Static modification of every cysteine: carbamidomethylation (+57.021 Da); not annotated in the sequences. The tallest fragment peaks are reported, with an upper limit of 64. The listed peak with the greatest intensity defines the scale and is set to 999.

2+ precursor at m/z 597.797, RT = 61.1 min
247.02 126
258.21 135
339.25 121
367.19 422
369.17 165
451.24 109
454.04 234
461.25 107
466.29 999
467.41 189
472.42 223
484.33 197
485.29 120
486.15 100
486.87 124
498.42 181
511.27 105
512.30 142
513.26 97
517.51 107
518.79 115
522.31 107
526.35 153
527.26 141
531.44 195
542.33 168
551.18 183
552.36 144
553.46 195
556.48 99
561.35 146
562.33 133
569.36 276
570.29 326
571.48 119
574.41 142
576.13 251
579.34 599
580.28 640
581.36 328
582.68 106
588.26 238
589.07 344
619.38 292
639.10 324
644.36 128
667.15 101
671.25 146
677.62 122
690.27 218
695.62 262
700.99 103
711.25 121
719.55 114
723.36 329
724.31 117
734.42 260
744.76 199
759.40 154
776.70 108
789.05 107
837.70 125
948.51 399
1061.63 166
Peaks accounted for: a3 at 258.21, y4 at 461.25, b5 at 472.42, precursor-H2O^2+ at 589.07, b6 at 619.38, y6 at 723.36, y6 iso1 at 724.31, b7 at 734.42, b9 at 948.51, b10 at 1061.63
Best hit: AVDSVFDTILD
ID confidence: 0.99
Modified residues: none; Formula: C53H83N11O20; Backbone bonds with an ion: 5 of 10; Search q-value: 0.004; Source protein: DNA-binding protein HU 1 (hbs, P08821); Position in protein: 24-34; Precursor neutral mass: 1193.579 Da; Order not fixed by the main ion series: A1-V5, T8-I9

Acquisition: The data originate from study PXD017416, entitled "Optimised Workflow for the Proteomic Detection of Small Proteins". The biological material was derived from Bacillus subtilis subsp. subtilis str. 168. Recorded for this sample: strain: 168 trp+; material: cells (intracellular proteins); extract: Lys-C digest; method: LTQ Orbitrap Elite, CID. Fragmentation type: CID. Fragment masses are of low resolution, good to about 0.5 m/z.